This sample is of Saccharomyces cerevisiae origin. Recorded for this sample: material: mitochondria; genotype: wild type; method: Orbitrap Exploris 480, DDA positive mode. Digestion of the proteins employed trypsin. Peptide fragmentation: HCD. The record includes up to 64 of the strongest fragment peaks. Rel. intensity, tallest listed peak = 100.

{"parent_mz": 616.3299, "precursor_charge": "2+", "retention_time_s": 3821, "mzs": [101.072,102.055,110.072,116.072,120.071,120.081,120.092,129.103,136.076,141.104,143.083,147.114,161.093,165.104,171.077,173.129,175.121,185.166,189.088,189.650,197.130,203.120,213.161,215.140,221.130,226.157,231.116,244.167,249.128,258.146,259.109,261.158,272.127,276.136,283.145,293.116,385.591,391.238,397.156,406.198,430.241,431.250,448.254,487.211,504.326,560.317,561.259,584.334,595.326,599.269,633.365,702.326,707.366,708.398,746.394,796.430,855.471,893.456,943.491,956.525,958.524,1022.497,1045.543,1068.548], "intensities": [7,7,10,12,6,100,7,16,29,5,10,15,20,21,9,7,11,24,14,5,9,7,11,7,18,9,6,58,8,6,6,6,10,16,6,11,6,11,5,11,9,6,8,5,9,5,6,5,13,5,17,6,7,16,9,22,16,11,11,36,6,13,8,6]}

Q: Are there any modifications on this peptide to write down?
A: No, none to report.

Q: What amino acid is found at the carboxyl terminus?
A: Arginine, symbol R.

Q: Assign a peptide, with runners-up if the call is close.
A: FQTFIFSSVR - very strong, 99%

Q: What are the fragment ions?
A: 101.072 Q immonium; 120.081 F immonium; 175.121 y1; 259.109 b2-NH3; 276.136 b2; 430.241 y4-H2O; 448.254 y4; 595.326 y5; 708.398 y6; 855.471 y7; 956.525 y8

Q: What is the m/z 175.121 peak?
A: The peak at m/z 175.121 belongs to y1, i.e. the last residue (R), charge 1+.

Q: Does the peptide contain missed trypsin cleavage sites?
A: None.

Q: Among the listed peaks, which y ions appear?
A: y1, y4, y5, y6, y7 and y8.